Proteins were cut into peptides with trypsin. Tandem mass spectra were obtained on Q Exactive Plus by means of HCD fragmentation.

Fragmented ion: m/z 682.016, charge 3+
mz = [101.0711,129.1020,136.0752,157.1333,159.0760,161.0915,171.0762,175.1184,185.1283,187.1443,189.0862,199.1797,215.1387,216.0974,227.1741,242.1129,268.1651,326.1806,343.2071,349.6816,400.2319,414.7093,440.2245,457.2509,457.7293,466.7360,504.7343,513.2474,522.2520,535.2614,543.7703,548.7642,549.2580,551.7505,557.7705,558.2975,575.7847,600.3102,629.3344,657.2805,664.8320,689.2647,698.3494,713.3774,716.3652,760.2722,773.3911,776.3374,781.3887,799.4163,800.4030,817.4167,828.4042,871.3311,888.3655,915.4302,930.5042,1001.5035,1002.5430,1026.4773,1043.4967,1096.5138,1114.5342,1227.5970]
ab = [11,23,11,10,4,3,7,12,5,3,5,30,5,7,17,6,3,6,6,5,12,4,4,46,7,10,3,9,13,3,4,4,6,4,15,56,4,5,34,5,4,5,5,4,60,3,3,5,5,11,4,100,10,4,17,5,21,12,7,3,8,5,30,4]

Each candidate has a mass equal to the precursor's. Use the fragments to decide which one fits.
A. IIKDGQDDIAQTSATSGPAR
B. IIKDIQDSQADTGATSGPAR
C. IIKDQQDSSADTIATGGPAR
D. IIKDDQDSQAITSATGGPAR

Result: D, IIKDDQDSQAITSATGGPAR. A count of matched b and y ions gives 4 for A, 9 for B, 8 for C and 19 for D.

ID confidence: high, 99%
Assignments: Imm-Q = 101.07, AI-CO internal = 157.13, SA internal = 159.08, TS-CO internal = 161.09, TS-H2O internal = 171.08, y1 = 175.12, AI internal = 185.13, IT-CO internal = 187.14, TS internal = 189.09, a2 = 199.18, IT internal = 215.14, SQ internal = 216.10, b2 = 227.17, y3-NH3 = 326.18, y3 = 343.21, y8-H2O 2+ = 349.68, y4 = 400.23, b7 2+ = 414.71, y5-NH3 = 440.22, y5 = 457.25, b9-H2O 2+ = 513.25, b9 2+ = 522.25, b10-H2O 2+ = 548.76, b10-NH3 2+ = 549.26, b10 2+ = 557.77, y6 = 558.30, y13-NH3 2+ = 600.31, y7 = 629.33, b12 2+ = 664.83, y8-H2O = 698.35, b6 = 713.38, y8 = 716.37, y9 = 817.42, b7 = 828.40, b8 = 915.43, y10 = 930.50, b9-NH3 = 1026.48, b9 = 1043.50, b10-H2O = 1096.51, b10 = 1114.53